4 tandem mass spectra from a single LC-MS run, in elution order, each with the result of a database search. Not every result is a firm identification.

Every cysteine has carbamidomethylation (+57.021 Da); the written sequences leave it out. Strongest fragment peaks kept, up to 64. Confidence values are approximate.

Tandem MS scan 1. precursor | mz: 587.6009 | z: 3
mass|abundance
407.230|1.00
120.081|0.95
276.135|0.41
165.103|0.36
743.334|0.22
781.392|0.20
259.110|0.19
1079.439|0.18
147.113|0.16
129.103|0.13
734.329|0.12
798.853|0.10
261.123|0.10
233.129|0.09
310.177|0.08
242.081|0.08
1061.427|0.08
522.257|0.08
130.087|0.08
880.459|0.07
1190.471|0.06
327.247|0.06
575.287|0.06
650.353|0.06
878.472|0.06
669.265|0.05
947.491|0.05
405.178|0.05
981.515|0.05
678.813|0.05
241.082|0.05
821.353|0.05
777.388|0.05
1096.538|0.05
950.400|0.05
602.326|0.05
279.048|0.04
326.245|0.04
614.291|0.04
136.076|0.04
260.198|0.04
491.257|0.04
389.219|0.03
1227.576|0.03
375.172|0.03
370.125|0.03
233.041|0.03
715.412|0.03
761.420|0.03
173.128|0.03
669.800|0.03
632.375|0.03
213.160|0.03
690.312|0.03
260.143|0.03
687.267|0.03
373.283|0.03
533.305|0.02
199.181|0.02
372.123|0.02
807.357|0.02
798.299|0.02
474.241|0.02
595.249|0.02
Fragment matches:
| m/z | ion |
|---|---|
| 147.113 | y(1) |
| 310.177 | y(2) |
| 407.230 | y(3) |
| 522.257 | y(4) |
| 650.353 | y(5) |
| 781.392 | y(6) |
| 880.459 | y(7) |
| 981.515 | y(8) |
| 491.257 | y(8)²⁺ |
| 1096.538 | y(9) |
| 1227.576 | y(10) |
| 614.291 | y(10)²⁺ |
| 678.813 | y(11)²⁺ |
| 743.334 | y(12)²⁺ |
| 807.357 | y(13)²⁺ |
| 276.135 | b(2) |
| 405.178 | b(3) |
| 129.103 | y(1)-H2O |
| 130.087 | y(1)-NH3 |
| 389.219 | y(3)-H2O |
| 734.329 | y(12)-H2O²⁺ |
| 259.110 | b(2)-NH3 |
| 233.129 | int PY-CO |
| 260.143 | int MK |
| 261.123 | int PY |
| 375.172 | int MKD |
| 474.241 | int VMKD |
| 120.081 | imm(F) |
| 136.076 | imm(Y) |
Candidates:
* FQEEMDTVMKDPYK [near certain, 99%]

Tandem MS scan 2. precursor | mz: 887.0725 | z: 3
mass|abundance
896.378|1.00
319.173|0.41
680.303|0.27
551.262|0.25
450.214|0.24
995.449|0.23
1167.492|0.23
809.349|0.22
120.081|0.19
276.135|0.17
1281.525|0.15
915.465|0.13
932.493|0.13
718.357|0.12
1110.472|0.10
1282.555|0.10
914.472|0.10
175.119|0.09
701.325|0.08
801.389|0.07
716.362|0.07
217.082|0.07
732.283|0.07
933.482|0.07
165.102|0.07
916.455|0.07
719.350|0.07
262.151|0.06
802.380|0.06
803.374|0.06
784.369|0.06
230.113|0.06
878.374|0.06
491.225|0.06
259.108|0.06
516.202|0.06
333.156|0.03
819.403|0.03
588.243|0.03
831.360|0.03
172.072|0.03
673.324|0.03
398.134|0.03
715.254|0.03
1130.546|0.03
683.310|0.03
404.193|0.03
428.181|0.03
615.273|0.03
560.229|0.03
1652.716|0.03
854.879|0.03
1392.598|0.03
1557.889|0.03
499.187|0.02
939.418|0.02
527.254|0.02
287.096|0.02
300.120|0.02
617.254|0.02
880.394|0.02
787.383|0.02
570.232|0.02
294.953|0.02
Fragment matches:
| m/z | ion |
|---|---|
| 175.119 | y(1) |
| 262.151 | y(2) |
| 319.173 | y(3) |
| 450.214 | y(4) |
| 551.262 | y(5) |
| 680.303 | y(6) |
| 809.349 | y(7) |
| 896.378 | y(8) |
| 995.449 | y(9) |
| 1110.472 | y(10) |
| 1167.492 | y(11) |
| 276.135 | b(2) |
| 333.156 | b(3) |
| 404.193 | b(4) |
| 491.225 | b(5) |
| 718.357 | b(7) |
| 819.403 | b(8) |
| 878.374 | y(8)-H2O |
| 259.108 | b(2)-NH3 |
| 588.243 | b(6)-NH3 |
| 701.325 | b(7)-NH3 |
| 801.389 | b(8)-H2O |
| 802.380 | b(8)-NH3 |
| 914.472 | b(9)-H2O |
| 915.465 | b(9)-NH3 |
| 1130.546 | b(11)-H2O |
| 172.072 | int NG |
| 217.082 | int SE |
| 230.113 | int TQ |
| 120.081 | imm(F) |
Candidates:
* FQGASNLTLSETQNGDVSEETMGSR picked at isotope +1 [very likely, 90%]

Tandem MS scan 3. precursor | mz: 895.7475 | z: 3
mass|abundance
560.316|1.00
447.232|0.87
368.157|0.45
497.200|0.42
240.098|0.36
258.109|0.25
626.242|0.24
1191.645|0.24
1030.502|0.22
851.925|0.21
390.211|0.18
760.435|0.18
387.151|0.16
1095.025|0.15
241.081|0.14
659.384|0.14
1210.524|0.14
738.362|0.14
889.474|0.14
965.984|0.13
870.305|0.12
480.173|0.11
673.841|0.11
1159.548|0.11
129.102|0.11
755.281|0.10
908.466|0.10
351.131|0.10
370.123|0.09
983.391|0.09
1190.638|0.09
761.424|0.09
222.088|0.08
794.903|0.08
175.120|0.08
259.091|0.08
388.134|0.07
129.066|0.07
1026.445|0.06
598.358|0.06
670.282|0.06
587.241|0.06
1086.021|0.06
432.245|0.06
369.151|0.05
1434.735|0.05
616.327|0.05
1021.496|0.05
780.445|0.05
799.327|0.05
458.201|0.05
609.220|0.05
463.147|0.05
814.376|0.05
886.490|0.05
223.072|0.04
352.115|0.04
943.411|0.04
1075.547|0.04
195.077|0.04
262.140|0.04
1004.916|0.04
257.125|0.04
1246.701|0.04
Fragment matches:
| m/z | ion |
|---|---|
| 175.120 | y(1) |
| 390.211 | y(4) |
| 447.232 | y(5) |
| 560.316 | y(6) |
| 659.384 | y(7) |
| 760.435 | y(8) |
| 889.474 | y(9) |
| 1075.547 | y(11) |
| 616.327 | y(12)²⁺ |
| 673.841 | y(13)²⁺ |
| 738.362 | y(14)²⁺ |
| 794.903 | y(15)²⁺ |
| 851.925 | y(16)²⁺ |
| 908.466 | y(17)²⁺ |
| 965.984 | y(18)²⁺ |
| 1030.502 | y(19)²⁺ |
| 1095.025 | y(20)²⁺ |
| 1159.548 | y(21)²⁺ |
| 240.098 | b(2) |
| 368.157 | b(3) |
| 497.200 | b(4) |
| 626.242 | b(5) |
| 755.281 | b(6) |
| 870.305 | b(7) |
| 983.391 | b(8) |
| 1210.524 | b(10) |
| 1021.496 | y(19)-H2O²⁺ |
| 1086.021 | y(20)-H2O²⁺ |
| 222.088 | b(2)-H2O |
| 223.072 | b(2)-NH3 |
| 351.131 | b(3)-NH3 |
| 480.173 | b(4)-NH3 |
| 609.220 | b(5)-NH3 |
| 1004.916 | b(17)-H2O²⁺ |
| 241.081 | int EE-H2O |
| 257.125 | int QQ |
| 258.109 | int QE |
| 259.091 | int EE |
| 370.123 | int EEE-H2O |
| 387.151 | int QEE |
| 388.134 | int EEE |
| 458.201 | int EDRG |
Candidates:
* (pyro)-QQQEEEDLNLEDRGEETVLGGGTR [near certain, 99%]

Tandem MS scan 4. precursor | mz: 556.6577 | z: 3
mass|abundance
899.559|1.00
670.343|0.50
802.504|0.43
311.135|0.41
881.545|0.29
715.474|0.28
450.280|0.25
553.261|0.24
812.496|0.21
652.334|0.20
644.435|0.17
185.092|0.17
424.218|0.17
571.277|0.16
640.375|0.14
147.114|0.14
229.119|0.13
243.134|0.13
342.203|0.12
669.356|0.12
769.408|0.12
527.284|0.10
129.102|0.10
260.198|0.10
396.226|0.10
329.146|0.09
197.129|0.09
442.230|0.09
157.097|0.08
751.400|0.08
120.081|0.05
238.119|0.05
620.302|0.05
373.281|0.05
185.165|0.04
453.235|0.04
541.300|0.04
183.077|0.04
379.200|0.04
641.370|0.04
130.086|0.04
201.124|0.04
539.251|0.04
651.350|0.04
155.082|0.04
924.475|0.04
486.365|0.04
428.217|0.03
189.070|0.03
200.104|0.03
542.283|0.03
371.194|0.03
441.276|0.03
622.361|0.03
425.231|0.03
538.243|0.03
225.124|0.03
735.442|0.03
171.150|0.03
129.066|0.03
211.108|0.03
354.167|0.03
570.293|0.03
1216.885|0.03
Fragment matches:
| m/z | ion |
|---|---|
| 147.114 | y(1) |
| 260.198 | y(2) |
| 373.281 | y(3) |
| 486.365 | y(4) |
| 644.435 | y(6) |
| 715.474 | y(7) |
| 802.504 | y(8) |
| 899.559 | y(9) |
| 450.280 | y(9)²⁺ |
| 329.146 | b(3) |
| 442.230 | b(4) |
| 571.277 | b(5) |
| 670.343 | b(6) |
| 769.408 | b(7) |
| 129.102 | y(1)-H2O |
| 130.086 | y(1)-NH3 |
| 881.545 | y(9)-H2O |
| 441.276 | y(9)-H2O²⁺ |
| 183.077 | b(2)-H2O |
| 311.135 | b(3)-H2O |
| 424.218 | b(4)-H2O |
| 553.261 | b(5)-H2O |
| 652.334 | b(6)-H2O |
| 751.400 | b(7)-H2O |
| 157.097 | int PS-CO |
| 185.092 | int PS |
| 197.129 | int VP |
| 200.104 | int AQ |
| 201.124 | int EV-CO |
| 211.108 | int EV-H2O |
| 225.124 | int IE-H2O |
| 229.119 | int EV |
| 243.134 | int IE |
| 342.203 | int IEV |
| 371.194 | int QIE |
| 527.284 | int PSASAL |
Candidates:
* Q(deam)AQIEVVPSASALIIK [toss-up, 55%]
* QAQ(deam)IEVVPSASALIIK [toss-up, 45%]
The fragments leave the site open.

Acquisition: The analysed material came from Homo sapiens. The peptides result from digestion with trypsin. Fragmentation was carried out by HCD.